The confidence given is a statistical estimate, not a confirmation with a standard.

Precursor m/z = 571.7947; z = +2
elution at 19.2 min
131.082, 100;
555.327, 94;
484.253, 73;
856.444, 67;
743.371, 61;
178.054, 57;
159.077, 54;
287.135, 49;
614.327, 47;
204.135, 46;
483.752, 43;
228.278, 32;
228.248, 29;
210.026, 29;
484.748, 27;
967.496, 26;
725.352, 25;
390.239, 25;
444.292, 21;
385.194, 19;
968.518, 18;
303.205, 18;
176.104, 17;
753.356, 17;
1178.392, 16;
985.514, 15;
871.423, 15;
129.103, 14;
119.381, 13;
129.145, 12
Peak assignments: 204.135 [y2]; 303.205 [y3]; 390.239 [y4]; 614.327 [y6]; 743.371 [y7]; 856.444 [y8]; 159.077 [b2]; 287.135 [b3]; 753.356 [b7]; 129.103 [y1-H2O]; 725.352 [y7-H2O]; 967.496 [y9-NH3]; 483.752 [y9-H2O++]; 484.253 [y9-NH3++]; 131.082 [a2]
Ranking:
1. SAQLESHSVGK [99%]
Monoisotopic mass: 1141.5728 Da
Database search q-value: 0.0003
Measured neutral mass: 1141.575 Da
Order not shown by the fragments: S1-A2, S6-H7, G10-K11

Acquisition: Sampled organism(s): Temnothorax nylanderi. Proteolytic enzyme: trypsin. Acquisition details: instrument Q Exactive HF, fragmentation HCD.